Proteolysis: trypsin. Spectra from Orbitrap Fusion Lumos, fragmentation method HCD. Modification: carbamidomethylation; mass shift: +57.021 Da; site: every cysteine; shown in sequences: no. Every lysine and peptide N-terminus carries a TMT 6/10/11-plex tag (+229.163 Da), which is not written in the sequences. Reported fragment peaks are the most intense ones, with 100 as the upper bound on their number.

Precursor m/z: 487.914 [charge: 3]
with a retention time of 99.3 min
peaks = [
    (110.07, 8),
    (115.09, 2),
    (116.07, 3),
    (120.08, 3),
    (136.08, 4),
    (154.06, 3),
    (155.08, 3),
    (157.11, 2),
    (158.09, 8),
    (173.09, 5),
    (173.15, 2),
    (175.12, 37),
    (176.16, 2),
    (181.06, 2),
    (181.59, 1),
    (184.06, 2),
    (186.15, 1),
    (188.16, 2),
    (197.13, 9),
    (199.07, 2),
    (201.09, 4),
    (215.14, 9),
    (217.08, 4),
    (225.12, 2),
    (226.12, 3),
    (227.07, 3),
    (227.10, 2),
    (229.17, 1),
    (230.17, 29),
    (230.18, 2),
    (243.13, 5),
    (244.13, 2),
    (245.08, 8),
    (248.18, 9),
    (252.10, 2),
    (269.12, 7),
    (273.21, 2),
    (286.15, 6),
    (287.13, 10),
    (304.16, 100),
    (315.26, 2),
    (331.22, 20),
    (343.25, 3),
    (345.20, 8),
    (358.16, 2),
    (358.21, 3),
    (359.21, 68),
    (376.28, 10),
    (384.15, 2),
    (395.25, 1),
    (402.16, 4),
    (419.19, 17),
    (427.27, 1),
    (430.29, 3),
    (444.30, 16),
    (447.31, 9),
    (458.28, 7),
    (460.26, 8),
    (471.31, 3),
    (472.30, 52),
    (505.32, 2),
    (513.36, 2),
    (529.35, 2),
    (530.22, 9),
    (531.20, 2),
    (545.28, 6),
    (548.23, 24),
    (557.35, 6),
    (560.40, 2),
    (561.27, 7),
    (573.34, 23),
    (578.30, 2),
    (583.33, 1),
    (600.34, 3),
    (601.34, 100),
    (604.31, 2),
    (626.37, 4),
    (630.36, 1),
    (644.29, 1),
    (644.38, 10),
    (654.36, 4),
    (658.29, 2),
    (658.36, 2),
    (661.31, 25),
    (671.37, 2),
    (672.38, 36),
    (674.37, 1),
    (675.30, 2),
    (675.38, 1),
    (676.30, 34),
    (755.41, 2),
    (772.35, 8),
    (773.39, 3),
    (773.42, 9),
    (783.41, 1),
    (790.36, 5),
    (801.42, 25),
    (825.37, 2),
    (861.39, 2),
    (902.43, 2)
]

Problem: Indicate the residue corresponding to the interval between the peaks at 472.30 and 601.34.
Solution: Delta = 129.04; match: glutamate (E) (residue mass 129.04).

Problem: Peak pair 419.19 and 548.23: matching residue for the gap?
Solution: Difference 129.04, in line with glutamate (E) (residue mass 129.04).

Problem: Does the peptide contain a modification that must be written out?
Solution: No, none to report.

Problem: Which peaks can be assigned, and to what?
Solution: 175.12 y1 +R; 304.16 y2 +E; 419.19 y3 +D; 548.23 y4 +E; 661.31 y5 +L; 790.36 y6 +E; 861.39 y7 +A; 359.21 b1 +E; 472.30 b2 +L; 601.34 b3 +E; 672.38 b4 +A; 801.42 b5 +E; 157.11 y1-H2O; 158.09 y1-NH3; 286.15 y2-H2O; 287.13 y2-NH3; 402.16 y3-NH3; 530.22 y4-H2O; 531.20 y4-NH3; 644.29 y5-NH3; 772.35 y6-H2O; 583.33 b3-H2O; 654.36 b4-H2O; 783.41 b5-H2O; 331.22 a1; 444.30 a2; 573.34 a3; 644.38 a4; 773.42 a5; 173.09 internal-EA-CO; 201.09 internal-EA; 215.14 internal-LE-CO; 217.08 internal-ED-CO; 225.12 internal-LE-H2O; 227.07 internal-ED-H2O; 243.13 internal-LE; 245.08 internal-ED; 358.16 internal-LED; 230.17 whole tag

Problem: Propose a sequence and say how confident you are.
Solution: {"ELEAELEDER": "99%"}

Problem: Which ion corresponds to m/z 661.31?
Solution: That's y5 at m/z 661.31, in other words the last 5 residues (LEDER), charge 1+.

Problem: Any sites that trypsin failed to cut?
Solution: No site was missed.